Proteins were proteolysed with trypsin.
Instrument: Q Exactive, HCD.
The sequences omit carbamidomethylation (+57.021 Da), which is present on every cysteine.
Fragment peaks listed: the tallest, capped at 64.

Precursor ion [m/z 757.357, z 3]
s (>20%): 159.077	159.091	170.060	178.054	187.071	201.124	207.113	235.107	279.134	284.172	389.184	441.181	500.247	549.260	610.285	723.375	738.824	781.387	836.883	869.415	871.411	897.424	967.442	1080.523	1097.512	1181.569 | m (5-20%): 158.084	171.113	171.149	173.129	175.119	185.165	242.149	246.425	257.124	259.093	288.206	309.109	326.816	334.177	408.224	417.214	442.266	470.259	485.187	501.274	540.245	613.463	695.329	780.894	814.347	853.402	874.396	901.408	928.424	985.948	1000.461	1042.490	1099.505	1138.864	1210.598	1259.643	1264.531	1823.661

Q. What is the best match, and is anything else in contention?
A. GELGLQAM[+15.9949]EDLPEEEITDHK - 99%

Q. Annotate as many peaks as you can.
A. y9 1097.512, y9^2 549.260, b2 187.071, y2 284.172, y7 871.411, y14^2 836.883, y4 500.247, a2 159.077, y17^2 985.948, y10 1210.598, y8 1000.461, b5 470.259, y18^2 1042.490, a5 442.266, y7-H2O 853.402, y18^3 695.329, internal PEEE 485.187